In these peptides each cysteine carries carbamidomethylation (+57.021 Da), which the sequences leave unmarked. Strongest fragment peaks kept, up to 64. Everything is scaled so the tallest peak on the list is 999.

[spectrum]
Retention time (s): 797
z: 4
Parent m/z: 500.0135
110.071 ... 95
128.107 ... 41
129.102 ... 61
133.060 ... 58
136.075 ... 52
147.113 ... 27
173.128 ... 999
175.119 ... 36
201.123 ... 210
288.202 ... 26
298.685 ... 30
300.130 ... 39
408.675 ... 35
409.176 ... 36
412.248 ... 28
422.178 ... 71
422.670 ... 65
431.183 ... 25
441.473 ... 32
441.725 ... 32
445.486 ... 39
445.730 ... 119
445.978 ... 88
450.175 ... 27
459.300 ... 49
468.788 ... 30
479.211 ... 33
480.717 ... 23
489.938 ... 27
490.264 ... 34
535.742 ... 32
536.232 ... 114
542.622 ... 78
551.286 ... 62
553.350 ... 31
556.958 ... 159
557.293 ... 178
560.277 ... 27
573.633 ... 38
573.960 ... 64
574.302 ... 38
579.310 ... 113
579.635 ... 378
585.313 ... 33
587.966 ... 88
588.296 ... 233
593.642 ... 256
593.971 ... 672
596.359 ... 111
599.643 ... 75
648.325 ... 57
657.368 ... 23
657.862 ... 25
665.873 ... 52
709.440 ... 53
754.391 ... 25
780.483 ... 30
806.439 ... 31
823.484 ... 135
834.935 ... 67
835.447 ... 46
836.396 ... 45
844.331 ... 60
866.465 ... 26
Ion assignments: y1 +R (175.12), y2 +L (288.20), y3 +K[+43.0058] (459.30), y4 +H (596.36), y4 2+ (298.69), y5 +I (709.44), y6 +N (823.48), y6 2+ (412.25), y7 2+ +I (468.79), y10 2+ +QEH (665.87), y11 3+ +H (489.94), y13 2+ +SG (806.44), y14 2+ +G (834.94), y14 3+ (556.96), y15 3+ +Q (599.64), b2 +TV (201.12), y12-NH3 2+ (754.39), a2 (173.13), imm(H) (110.07), y14 3+ isotope (557.29)
Proposed peptides:
* TVQGSGHQEHINIHK[+43.0058]LR (prob. 0.90)
Theoretical neutral mass: 1996.0351 Da
Precursor mass error: -5.1 ppm
Explained intensity: 41%
Source protein: Src substrate cortactin (CTTN, Q14247)
Residues: 43-59
Organism: Homo sapiens
Precursor neutral mass: 1996.025 Da

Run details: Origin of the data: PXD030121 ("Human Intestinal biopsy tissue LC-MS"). The sample derives from Homo sapiens. Recorded for this sample: material: colon biopsy tissue; clinical group: severe ulcerative colitis; treatment: none (no infliximab history). The digest was prepared with trypsin. The measurements used Orbitrap Exploris 480 as the mass spectrometer and HCD for fragmentation.